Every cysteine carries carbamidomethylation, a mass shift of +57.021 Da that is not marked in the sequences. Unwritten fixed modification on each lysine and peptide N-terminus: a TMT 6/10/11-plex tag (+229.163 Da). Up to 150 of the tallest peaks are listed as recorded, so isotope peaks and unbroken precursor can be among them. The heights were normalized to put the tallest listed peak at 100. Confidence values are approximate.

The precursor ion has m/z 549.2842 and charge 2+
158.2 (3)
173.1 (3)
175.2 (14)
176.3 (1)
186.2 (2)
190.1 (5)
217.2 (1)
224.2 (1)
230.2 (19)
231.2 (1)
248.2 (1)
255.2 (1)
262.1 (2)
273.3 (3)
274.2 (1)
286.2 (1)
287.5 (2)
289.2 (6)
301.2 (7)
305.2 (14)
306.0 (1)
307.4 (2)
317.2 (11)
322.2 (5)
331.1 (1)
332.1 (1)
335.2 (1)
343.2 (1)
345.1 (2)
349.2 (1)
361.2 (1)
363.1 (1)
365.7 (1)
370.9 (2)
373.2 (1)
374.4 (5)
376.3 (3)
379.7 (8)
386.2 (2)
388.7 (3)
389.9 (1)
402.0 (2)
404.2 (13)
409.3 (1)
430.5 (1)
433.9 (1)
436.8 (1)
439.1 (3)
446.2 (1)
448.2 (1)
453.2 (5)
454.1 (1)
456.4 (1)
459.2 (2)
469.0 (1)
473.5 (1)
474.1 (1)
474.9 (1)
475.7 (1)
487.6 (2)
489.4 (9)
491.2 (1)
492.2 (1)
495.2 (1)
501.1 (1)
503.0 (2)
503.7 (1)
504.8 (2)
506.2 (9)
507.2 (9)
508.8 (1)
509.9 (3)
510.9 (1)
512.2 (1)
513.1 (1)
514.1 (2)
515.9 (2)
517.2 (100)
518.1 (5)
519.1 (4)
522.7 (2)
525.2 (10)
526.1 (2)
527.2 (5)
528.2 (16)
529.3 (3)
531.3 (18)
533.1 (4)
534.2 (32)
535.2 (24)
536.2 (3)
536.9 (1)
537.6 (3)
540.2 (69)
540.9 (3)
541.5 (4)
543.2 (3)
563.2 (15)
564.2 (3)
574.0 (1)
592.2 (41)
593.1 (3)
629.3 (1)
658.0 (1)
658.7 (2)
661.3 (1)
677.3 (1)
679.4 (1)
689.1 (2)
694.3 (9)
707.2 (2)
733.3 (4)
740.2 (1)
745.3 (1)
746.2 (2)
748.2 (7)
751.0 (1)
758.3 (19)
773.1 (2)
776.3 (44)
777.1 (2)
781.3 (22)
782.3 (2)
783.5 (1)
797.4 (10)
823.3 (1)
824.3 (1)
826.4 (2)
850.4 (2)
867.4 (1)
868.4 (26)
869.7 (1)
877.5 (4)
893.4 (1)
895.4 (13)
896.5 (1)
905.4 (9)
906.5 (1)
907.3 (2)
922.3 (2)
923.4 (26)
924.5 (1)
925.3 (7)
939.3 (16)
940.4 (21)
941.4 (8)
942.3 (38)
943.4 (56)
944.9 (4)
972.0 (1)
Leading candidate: SSMGPSFR - 99%
Elemental formula: C44[13C]4H77N12[15N]O14S | Precursor mass error: +0.0 ppm | Backbone bonds with an ion: 6 of 7 | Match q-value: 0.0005 | From protein: 60S ribosomal protein L10a (PAPYR_5675, A0ABQ8UKK6) | Residues: 212-219 | Species: Paratrimastix pyriformis | Neutral mass: 1096.554 Da
Marked peaks: b3-H2O (517.2), precursor-H2O²⁺ (540.2), b6 (776.3), b4 (592.2), b7 (923.4), b3 (535.2), y7 (781.3), b6-H2O (758.3), y5 (563.2), y1 (175.2), b2 (404.2), a7 (895.4), b1 (317.2), y6 (694.3), a3 (507.2), b7-H2O (905.4), y4 (506.2), a1 (289.2), y2 (322.2), b3-H2O+i (518.1), y5+i (564.2), b3+i (536.2), b4+i (593.1), b2-H2O (386.2), b6+i (777.1), y7+i (782.3), b7+i (924.5), b7-H2O+i (906.5)

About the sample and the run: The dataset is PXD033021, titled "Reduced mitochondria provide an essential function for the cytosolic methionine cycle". The sample was sourced from Paratrimastix pyriformis. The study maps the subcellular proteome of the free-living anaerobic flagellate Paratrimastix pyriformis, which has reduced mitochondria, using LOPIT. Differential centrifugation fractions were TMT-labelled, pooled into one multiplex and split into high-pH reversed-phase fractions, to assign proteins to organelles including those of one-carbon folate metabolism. Proteins were proteolysed with trypsin. For these measurements the instrument was Orbitrap Fusion and fragmentation was done by CID. The fragment scans are low resolution (about ±0.5 m/z).